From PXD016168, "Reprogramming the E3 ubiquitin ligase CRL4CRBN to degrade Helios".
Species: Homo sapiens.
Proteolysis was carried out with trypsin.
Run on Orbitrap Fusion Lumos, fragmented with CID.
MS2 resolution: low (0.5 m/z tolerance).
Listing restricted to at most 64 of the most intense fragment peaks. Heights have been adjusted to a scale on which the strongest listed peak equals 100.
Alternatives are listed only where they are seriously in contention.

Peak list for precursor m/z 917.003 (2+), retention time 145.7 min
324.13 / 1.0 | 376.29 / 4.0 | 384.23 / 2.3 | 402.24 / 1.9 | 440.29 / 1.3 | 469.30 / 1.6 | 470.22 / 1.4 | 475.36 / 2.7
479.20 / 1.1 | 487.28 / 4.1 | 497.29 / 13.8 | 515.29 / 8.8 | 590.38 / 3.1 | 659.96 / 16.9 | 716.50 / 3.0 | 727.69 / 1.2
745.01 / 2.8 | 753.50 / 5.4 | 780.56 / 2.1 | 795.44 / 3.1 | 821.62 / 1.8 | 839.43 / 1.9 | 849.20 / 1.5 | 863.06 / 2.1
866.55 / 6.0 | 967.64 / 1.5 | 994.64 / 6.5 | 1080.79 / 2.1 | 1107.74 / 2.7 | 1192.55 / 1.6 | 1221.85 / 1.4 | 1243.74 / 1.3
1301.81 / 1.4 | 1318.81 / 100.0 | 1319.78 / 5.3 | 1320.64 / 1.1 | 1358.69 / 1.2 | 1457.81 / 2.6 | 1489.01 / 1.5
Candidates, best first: {"DGTAGIPNLQLYDVK[TMT6plex]": "99%"}
Modified residues: a TMT 6/10/11-plex tag on K15; Elemental formula: C79[13C]4H134N19[15N]O26; Cleavages seen: 11 of 14; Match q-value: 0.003; Source protein: Eukaryotic translation initiation factor 2A (EIF2A, Q9BY44); Location: 101-115; Organism: Homo sapiens; Neutral mass: 1831.991 Da
Interpreted peaks: 1318.81 y_9, 659.96 y_9^2+, 497.29 b_6-H2O, 515.29 b_6, 994.64 y_6, 866.55 y_5, 753.50 y_4, 1319.78 y_9 13C, 487.28 a_6, 376.29 y_1, 590.38 y_3, 716.50 y_10^2+, 745.01 y_11^2+, 1107.74 y_7, 475.36 y_2, 1457.81 b_14, 384.23 b_5-H2O, 1080.79 b_11, 780.56 y_12^2+, 839.43 b_9, 402.24 b_5, 967.64 b_10, 1243.74 b_12, 1358.69 b_13